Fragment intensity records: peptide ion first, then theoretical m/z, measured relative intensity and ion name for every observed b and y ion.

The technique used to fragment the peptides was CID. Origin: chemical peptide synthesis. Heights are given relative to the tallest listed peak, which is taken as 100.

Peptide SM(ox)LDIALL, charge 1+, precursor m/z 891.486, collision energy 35
348.159	2	b3+
463.186	9	b4+
576.270	18	b5+
647.307	44	b6+
657.418	3	y6+
760.391	100	b7+

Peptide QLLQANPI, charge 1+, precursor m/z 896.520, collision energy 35
343.198	4	y3+
355.234	5	b3+
414.235	2	y4+
483.293	8	b4+
542.293	9	y5+
554.330	21	b5+
655.377	17	y6+
668.373	100	b6+
765.425	14	b7+
768.461	2	y7+